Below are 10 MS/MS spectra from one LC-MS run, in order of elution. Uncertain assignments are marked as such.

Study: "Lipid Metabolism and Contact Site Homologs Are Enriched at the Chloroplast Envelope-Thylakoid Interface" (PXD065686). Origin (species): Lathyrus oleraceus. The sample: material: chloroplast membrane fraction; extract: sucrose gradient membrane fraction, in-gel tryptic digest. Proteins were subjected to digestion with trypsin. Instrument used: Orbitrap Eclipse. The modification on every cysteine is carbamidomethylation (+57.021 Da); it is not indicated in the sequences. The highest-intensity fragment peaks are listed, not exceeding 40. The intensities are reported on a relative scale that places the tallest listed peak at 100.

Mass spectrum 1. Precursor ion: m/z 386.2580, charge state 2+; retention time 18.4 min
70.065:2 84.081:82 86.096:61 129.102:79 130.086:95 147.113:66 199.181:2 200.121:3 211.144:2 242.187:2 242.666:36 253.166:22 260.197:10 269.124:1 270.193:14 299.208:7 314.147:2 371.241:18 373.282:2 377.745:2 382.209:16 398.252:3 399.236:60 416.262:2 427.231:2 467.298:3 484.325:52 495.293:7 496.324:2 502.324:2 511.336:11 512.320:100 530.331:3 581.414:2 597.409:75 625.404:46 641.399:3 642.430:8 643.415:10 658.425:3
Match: KVANVLK (20%); alternatively IKNGVIK (15%); alternatively KLKNLVG (10%)
The evidence is split between these peptides.
Ion assignments (first sequence):
70.065 2 ?
84.081 82 imm. K-17
86.096 61 imm. L/I
129.102 79 y1-18
130.086 95 y1-17
147.113 66 y1
199.181 2 ?
200.121 3 ?
211.144 2 b2-17
242.187 2 y2-18
242.666 36 ?
253.166 22 ?
260.197 10 y2
269.124 1 ?
270.193 14 ?
299.208 7 b3
314.147 2 ?
371.241 18 ?
373.282 2 ?
377.745 2 parent-17(2+)
382.209 16 ?
398.252 3 ?
399.236 60 ?
416.262 2 ?
427.231 2 ?
467.298 3 ?
484.325 52 a5
495.293 7 b5-17
496.324 2 ?
502.324 2 ?
511.336 11 ?
512.320 100 b5
530.331 3 ?
581.414 2 ?
597.409 75 a6
625.404 46 b6
641.399 3 ?
642.430 8 ?
643.415 10 y6
658.425 3 ?

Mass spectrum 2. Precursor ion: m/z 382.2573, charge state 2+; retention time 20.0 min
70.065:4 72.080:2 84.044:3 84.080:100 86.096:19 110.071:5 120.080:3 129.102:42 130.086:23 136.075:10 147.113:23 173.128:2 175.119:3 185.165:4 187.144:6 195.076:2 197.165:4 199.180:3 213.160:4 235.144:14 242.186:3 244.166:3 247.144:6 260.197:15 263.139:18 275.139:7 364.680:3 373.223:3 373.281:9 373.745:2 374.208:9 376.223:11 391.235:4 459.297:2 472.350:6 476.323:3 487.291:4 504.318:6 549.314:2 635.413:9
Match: no reliable match

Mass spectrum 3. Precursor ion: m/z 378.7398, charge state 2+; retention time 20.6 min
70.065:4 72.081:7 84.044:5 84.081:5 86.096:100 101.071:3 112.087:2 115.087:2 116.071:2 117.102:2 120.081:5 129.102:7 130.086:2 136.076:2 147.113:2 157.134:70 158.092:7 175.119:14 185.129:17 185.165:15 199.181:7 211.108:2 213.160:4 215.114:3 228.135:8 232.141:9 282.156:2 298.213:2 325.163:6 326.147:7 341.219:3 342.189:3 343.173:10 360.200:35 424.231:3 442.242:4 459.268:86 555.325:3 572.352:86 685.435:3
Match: LALVQGR (85%)
Ion assignments:
70.065 4 ?
72.081 7 imm. V
84.044 5 imm. Q-17
84.081 5 ?
86.096 100 imm. L/I
101.071 3 imm. Q
112.087 2 imm. R-17
115.087 2 ?
116.071 2 ?
117.102 2 ?
120.081 5 ?
129.102 7 ?
130.086 2 ?
136.076 2 ?
147.113 2 ?
157.134 70 a2
158.092 7 y1-17
175.119 14 y1
185.129 17 b2
185.165 15 internal LV-28
199.181 7 ?
211.108 2 ?
213.160 4 internal LV
215.114 3 y2-17
228.135 8 internal VQ
232.141 9 y2
282.156 2 ?
298.213 2 b3
325.163 6 ?
326.147 7 ?
341.219 3 internal LVQ
342.189 3 y3-18
343.173 10 y3-17
360.200 35 y3
424.231 3 ?
442.242 4 y4-17
459.268 86 y4
555.325 3 y5-17
572.352 86 y5
685.435 3 ?

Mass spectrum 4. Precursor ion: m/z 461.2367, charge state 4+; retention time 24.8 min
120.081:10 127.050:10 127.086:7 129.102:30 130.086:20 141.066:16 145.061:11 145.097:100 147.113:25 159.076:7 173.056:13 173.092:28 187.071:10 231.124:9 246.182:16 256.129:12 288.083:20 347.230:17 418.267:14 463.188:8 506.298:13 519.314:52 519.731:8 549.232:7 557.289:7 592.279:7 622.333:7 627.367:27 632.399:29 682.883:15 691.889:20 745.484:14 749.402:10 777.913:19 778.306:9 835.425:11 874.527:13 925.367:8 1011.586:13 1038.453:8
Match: no peptide assigned
Part of the spectrum fits: TADGDEGGKHQLITATVK, 4+, precursor 460.99. Ions: 147.113 = y1 | 173.092 = b2 | 246.182 = y2 | 347.230 = y3 | 418.267 = y4 | 519.314 = y5 | 632.399 = y6 | 745.484 = y7

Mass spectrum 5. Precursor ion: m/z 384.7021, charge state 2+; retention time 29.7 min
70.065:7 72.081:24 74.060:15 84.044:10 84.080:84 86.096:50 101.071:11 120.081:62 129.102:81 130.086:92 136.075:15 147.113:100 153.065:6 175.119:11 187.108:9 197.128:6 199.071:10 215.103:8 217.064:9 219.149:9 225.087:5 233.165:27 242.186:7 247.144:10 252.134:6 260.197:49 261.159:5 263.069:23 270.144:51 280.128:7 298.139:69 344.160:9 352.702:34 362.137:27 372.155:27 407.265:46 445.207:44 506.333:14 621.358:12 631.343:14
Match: not identified

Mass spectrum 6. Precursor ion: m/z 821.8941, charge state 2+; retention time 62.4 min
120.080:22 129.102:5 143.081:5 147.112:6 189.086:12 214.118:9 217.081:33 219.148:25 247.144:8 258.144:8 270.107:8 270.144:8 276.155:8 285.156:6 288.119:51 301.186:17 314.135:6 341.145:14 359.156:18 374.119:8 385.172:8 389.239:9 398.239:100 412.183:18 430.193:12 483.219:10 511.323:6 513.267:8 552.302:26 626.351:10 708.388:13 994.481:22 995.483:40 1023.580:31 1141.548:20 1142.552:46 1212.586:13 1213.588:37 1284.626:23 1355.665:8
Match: unassigned
Part of the spectrum fits: SEAAAAFGNDGVYLEK, 2+, precursor 821.39. Ions: 147.112 = y1 | 217.081 = b2 | 276.155 = y2 | 288.119 = b3 | 359.156 = b4 | 389.239 = y3 | 430.193 = b5 | 552.302 = y4 | 708.388 = y6 | 994.481 = y9 | 1141.548 = y10 | 1212.586 = y11

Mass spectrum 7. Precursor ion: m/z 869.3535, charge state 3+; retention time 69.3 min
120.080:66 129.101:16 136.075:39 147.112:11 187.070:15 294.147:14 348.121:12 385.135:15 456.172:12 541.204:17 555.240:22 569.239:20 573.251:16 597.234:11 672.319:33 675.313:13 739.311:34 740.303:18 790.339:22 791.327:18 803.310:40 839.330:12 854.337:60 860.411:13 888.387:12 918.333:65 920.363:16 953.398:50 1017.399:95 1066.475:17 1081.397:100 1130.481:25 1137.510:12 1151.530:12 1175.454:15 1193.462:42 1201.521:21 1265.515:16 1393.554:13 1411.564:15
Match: none found

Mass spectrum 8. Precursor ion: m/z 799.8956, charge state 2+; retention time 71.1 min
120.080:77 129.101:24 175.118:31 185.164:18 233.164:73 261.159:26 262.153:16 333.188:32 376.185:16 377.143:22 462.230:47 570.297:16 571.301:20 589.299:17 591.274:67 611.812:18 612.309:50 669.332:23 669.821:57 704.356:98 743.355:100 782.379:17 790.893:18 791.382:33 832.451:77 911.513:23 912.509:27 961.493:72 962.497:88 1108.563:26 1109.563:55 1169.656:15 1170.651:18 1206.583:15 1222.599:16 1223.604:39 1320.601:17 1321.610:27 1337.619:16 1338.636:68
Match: not identified
Part of the spectrum fits: LFDNFEKLEEASR, 2+, precursor 799.40. Ions: 175.118 = y1 | 261.159 = b2 | 262.153 = y2 | 333.188 = y3 | 376.185 = b3 | 462.230 = y4 | 591.274 = y5 | 704.356 = y6 | 832.451 = y7 | 961.493 = y8 | 1108.563 = y9 | 1222.599 = y10

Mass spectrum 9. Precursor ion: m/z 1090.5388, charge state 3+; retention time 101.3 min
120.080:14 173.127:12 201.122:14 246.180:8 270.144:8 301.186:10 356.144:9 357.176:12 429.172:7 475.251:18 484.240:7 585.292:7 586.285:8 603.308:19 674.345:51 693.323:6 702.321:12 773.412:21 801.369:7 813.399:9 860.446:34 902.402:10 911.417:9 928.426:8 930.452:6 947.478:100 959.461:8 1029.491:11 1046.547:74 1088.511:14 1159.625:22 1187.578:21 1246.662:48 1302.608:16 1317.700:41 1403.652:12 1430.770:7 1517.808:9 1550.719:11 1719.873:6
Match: no confident match

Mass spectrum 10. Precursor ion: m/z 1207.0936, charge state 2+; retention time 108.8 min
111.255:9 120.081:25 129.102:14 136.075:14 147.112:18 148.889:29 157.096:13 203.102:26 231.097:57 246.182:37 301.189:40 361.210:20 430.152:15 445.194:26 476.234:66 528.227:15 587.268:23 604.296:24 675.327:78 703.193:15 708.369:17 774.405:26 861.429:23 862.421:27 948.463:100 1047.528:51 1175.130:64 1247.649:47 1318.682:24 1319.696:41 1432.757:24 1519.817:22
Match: unknown